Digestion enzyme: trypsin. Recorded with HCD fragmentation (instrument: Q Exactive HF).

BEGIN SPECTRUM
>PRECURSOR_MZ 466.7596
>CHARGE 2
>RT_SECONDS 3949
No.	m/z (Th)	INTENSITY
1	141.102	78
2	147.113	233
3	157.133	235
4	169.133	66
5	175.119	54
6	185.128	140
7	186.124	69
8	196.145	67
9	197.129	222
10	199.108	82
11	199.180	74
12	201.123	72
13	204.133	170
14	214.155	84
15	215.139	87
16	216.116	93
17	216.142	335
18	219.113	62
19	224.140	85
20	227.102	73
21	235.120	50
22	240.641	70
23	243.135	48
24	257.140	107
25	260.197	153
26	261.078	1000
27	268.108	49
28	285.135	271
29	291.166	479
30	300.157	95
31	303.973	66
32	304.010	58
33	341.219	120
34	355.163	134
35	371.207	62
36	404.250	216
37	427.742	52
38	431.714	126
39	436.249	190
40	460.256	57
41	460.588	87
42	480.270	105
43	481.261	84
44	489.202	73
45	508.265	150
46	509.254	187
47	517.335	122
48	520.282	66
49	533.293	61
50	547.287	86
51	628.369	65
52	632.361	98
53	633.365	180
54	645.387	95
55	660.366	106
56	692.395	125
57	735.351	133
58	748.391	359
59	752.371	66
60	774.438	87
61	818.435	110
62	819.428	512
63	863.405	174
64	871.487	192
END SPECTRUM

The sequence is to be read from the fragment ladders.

The precursor ion (m/z 466.7596, charge 2+) has a neutral mass of 931.505 Da.

y ladder, starting at 19.018 for water plus a proton, read from the C-terminus:
y1 147.113: +128.095 = K
y2 260.197: +113.084 = L/I
y4 520.282: +260.085 = a gap consistent with E + M
y5 633.365: +113.083 = L/I
y6 748.391: +115.026 = D
y7 819.428: +71.037 = A
Last y ion to whole peptide (MH+): 113.08 = L/I

b series, read from the N-terminus, starting from a proton (1.007):
b2 185.128: +184.121 = a gap consistent with A + L/I
b3 300.157: +115.029 = D

These steps get as far as LADL(260.085 Da)LK, leaving the gaps open. Leu and Ile weigh the same, so both are written L.

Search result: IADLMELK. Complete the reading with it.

- ME: calculated 260.083, observed 260.085
Its calculated mass is 931.505 Da, and the precursor gives 931.505.

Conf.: confident
Marked peaks: 147.11: y1; 157.13: a2; 185.13: b2; 260.20: y2; 300.16: b3; 489.20: int(DLME); 520.28: y4; 633.37: y5; 748.39: y6; 819.43: y7
Probably co-isolated: QLFHPEQLISGK (3+), giving 204.13: y2; 291.17: y3; 404.25: y4; 517.34: y5; 752.37: b6; 774.44: y7; 871.49: y8